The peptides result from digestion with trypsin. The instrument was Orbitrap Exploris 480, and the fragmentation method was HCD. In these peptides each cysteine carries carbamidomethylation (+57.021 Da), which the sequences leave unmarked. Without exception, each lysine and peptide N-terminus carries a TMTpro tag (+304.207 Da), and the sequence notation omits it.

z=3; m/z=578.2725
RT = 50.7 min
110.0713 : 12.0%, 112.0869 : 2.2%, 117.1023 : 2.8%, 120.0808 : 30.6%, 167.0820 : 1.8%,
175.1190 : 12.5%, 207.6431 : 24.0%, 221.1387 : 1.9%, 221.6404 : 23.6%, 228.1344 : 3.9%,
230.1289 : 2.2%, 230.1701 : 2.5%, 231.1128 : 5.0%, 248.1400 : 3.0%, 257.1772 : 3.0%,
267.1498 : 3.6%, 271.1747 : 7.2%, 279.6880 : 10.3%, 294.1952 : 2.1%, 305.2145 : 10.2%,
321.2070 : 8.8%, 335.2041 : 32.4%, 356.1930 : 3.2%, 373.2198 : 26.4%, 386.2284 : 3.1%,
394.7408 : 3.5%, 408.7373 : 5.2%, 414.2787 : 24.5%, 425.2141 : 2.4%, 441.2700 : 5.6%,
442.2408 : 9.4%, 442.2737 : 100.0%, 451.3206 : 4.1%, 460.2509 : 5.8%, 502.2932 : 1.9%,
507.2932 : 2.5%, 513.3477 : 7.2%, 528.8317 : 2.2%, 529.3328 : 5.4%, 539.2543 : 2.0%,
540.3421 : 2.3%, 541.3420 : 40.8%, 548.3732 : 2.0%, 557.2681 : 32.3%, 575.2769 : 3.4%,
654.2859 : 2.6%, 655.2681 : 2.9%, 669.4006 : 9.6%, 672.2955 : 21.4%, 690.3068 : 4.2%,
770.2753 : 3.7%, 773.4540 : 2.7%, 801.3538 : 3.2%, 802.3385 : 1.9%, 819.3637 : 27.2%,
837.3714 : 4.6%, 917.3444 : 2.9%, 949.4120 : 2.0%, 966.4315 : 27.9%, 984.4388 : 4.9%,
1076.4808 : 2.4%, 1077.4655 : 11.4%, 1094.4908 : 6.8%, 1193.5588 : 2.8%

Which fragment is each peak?
y1 +R = 175.1190 | y3 +PT = 373.2198 | y6 +DDS[+79.9663] = 770.2753 | y7 +F = 917.3444 | b1 +H = 442.2737 | b1++ = 221.6404 | b2 +V = 541.3420 | b2++ = 271.1747 | b3 +Q = 669.4006 | b3++ = 335.2041 | b4++ +F = 408.7373 | y3-NH3 = 356.1930 | y4-H3PO4 = 442.2408 | y5-H3PO4 = 557.2681 | y6-H3PO4 = 672.2955 | y7-H3PO4 = 819.3637 | y8-H3PO4 = 966.4315 | y9-H3PO4 = 1094.4908 | y10-H3PO4 = 1193.5588 | a1 = 414.2787 | a2 = 513.3477 | int VQ = 228.1344 | immonium H = 110.0713 | immonium R-NH3 = 112.0869 | immonium F = 120.0808 | tag ion = 305.2145

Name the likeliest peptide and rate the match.
HVQFFDDS[+79.9663]PTR (confident, 99%)

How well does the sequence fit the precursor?
The error is +0.8 ppm relative to the theoretical m/z of 578.2720.

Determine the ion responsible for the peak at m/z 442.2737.
Ion: b1. m/z: 442.2737. Corresponds to the first residue (H), charge 1+.

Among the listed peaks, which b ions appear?
b1, b2, b3 and b4.

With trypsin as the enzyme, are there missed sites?
Zero.